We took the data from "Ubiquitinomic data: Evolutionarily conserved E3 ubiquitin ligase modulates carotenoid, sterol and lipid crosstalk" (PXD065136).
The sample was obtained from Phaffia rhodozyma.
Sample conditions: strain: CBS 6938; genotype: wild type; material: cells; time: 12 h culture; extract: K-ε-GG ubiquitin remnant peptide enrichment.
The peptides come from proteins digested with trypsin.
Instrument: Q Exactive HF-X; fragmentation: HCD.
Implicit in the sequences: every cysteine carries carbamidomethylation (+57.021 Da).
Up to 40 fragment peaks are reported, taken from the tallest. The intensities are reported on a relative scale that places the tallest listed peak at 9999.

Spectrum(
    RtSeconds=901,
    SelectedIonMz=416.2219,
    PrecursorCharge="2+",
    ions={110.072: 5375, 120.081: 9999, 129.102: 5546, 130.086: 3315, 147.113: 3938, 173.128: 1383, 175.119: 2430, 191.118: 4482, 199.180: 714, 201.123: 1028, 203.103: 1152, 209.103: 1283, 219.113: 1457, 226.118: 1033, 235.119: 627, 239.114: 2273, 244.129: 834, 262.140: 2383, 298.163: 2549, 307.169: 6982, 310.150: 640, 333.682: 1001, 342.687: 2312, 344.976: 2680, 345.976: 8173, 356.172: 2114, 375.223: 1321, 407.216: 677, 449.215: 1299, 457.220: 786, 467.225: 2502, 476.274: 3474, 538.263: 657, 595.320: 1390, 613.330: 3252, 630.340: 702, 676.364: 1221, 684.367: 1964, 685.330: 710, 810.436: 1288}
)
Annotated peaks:
- 120.08: imm(F)
- 307.17: y5^2
- 129.10: y1-H2O
- 110.07: imm(H)
- 191.12: a2
- 147.11: y1
- 476.27: y4
- 130.09: y1-NH3
- 613.33: y5
- 298.16: y5-H2O^2
- 467.23: internal HTLD
- 262.14: y2
- 342.69: y6^2
- 239.11: internal HT
- 356.17: b3
- 684.37: y6
- 219.11: b2
- 595.32: y5-H2O
- 375.22: y3
- 209.10: internal AH
- 333.68: y6-H2O^2
- 244.13: y2-H2O
- 457.22: b4
- 685.33: b6
- 407.22: precursor-H2O^2
- 310.15: internal AHT
Best match: FAHTLDK (0.99)
Mods: none
Error: +0.7 ppm
Cleavages seen: 6 of 6
Taxon: Phaffia rhodozyma
Neutral mass: 830.429 Da
Specificity: one end was not made by the enzyme